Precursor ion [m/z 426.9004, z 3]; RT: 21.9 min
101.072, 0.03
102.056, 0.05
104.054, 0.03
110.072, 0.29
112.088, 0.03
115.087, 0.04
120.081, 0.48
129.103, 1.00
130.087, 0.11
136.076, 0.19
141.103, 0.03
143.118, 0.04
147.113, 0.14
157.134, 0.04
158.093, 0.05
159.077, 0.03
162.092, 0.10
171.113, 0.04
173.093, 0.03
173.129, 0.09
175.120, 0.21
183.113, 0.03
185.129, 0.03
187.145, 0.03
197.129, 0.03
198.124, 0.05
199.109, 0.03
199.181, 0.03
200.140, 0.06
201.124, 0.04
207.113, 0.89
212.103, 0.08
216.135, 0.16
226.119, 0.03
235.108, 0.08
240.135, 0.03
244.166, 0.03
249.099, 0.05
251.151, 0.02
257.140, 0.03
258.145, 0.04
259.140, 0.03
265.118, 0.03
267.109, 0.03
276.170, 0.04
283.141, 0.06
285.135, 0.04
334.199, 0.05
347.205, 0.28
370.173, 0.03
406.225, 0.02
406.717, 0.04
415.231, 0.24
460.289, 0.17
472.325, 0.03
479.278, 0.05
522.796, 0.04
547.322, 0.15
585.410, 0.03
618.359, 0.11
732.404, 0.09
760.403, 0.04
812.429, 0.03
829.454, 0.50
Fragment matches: 112.088 R-NH3 immonium, 120.081 F immonium, 157.134 internal IA-CO, 158.093 y1-NH3, 159.077 internal AS, 173.093 internal AT, 173.129 internal SI-CO, 175.120 y1, 183.113 internal SI-H2O, 185.129 internal IA, 198.124 internal SK-H2O, 201.124 internal SI, 207.113 a2, 212.103 internal PN, 216.135 internal SK, 235.108 b2, 259.140 y2-NH3, 276.170 y2, 283.141 internal PNA, 347.205 y3, 370.173 internal PNAS, 406.225 y8-H2O^2+, 406.717 y8-NH3^2+, 415.231 y8^2+, 460.289 y4, 479.278 y9^2+, 522.796 y10^2+, 547.322 y5, 618.359 y6, 732.404 y7, 812.429 y8-NH3, 829.454 y8
Peptide: SFSKPNASIATR (confidence 0.99)
Calculated monoisotopic mass: 1277.6728 Da
Cleavages seen: 10 of 11
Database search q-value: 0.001
Precursor neutral mass: 1277.679 Da
Order taken from the database: S1-F2

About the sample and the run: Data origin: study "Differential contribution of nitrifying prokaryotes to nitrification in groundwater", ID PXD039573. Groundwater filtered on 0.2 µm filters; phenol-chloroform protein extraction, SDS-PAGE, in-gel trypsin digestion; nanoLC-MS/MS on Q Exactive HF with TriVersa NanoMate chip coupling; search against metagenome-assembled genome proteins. The digesting enzyme was trypsin. The measurements used Q Exactive HF as the mass spectrometer and HCD for fragmentation.